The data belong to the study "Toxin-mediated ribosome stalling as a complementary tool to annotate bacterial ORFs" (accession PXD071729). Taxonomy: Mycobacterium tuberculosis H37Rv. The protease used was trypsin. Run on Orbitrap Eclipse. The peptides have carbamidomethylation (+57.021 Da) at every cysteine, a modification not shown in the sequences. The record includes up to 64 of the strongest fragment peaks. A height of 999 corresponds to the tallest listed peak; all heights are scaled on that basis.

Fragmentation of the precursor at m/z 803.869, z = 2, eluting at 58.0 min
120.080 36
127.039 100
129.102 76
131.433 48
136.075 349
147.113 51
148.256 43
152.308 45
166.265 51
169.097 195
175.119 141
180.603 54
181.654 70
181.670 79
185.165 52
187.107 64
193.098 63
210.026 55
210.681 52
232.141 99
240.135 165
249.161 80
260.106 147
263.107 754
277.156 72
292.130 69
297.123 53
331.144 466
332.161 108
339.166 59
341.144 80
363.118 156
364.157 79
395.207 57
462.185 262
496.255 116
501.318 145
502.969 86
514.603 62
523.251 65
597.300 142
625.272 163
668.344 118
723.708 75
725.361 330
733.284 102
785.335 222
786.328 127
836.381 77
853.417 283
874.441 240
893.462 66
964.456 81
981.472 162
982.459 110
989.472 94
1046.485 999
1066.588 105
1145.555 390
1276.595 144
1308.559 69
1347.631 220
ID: VCAMVGDGSNDAAAIR, probability 0.99
Mods: only the fixed ones
Intensity explained: 37%
Organism: Mycobacterium tuberculosis
Interpreted peaks: {"y11": 1046.485, "b3": 331.144, "y12": 1145.555, "b4": 462.185, "y9": 874.441, "y14": 1347.631, "internal CAM": 363.118, "b2": 260.106, "y5": 501.318, "y13": 1276.595, "y1": 175.119, "y10": 989.472}